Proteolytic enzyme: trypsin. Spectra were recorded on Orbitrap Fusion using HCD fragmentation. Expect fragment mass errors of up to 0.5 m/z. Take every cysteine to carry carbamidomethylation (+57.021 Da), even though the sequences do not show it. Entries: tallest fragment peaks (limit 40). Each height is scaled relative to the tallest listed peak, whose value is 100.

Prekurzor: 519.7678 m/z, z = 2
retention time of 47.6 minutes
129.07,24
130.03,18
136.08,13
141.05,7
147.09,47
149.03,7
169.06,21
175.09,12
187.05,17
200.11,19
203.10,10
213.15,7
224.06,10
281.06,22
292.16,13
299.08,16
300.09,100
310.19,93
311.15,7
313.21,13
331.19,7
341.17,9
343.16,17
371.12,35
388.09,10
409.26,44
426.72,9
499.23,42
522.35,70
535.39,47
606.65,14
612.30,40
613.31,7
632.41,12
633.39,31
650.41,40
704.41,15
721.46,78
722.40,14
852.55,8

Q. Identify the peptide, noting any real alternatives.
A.
* EGMAQLVYK - 0.99

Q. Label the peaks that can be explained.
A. y1 = 147.09, y2 = 310.19, y3 = 409.26, y4 = 522.35, y5 = 650.41, y6 = 721.46, y7 = 852.55, y7++ = 426.72, b2 = 187.05, y1-H2O = 129.07, y2-H2O = 292.16, y5-H2O = 632.41, y5-NH3 = 633.39, y6-NH3 = 704.41, b2-H2O = 169.06, b3-H2O = 300.09, b4-H2O = 371.12, b5-H2O = 499.23, b6-H2O = 612.30, imm Y = 136.08, y6 iso1 = 722.40

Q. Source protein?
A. RNA-binding protein Hfq (hfq, A0ABU5LL07, Sphingomonas sanguinis), residues 152 to 160 (other genes whose proteins hold it: 1).

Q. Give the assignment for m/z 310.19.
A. mz=310.19; ion=y2; description=the last 2 residues (YK), charge 1+